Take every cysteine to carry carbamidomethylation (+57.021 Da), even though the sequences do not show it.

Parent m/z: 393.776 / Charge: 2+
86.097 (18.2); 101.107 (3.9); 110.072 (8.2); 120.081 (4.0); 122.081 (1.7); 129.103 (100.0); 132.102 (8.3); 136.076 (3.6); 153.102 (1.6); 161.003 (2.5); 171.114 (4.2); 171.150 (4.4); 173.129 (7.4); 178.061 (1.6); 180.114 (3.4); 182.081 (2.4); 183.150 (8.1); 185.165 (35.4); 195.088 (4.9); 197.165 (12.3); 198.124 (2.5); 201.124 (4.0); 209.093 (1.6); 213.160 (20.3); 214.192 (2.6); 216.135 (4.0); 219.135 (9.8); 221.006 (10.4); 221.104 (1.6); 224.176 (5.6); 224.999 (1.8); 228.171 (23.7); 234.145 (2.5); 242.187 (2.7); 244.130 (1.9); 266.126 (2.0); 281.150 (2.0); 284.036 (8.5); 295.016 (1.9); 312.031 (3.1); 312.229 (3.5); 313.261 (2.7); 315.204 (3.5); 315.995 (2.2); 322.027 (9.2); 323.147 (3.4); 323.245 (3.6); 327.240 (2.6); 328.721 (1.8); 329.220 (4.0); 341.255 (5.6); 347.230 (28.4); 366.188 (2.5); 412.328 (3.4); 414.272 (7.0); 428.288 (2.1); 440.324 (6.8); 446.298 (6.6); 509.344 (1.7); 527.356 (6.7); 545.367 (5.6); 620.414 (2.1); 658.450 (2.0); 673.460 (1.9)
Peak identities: y3 347.230 | imm. L/I 86.097 | y2 219.135 | y1 132.102 | internal VVKS 414.272 | b4 440.324 | y5-18 527.356 | y4 446.298 | b2-18 224.176 | b3 341.255 | y5 545.367 | y2-18 201.124 | y3-18 329.220 | a1 101.107 | b3-18 323.245 | internal VKS 315.204 | internal LVV 312.229 | a4 412.328 | b2 242.187 | a3 313.261 | internal VVK 327.240 | a2 214.192 | y4-18 428.288 | y6 658.450
Top hit: KLVVKSL
Match confidence: very high, 99%
Elemental formula: C37H71N9O9
Share of listed intensity explained: 32%
Bonds covered: 6 of 6
From protein: Proteasome subunit alpha type-7 (pas-4, Q95005)
Taxon: Caenorhabditis elegans
Stretches of unproven order: none

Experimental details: Sample: Caenorhabditis elegans. Proteolysis was carried out with chymotrypsin.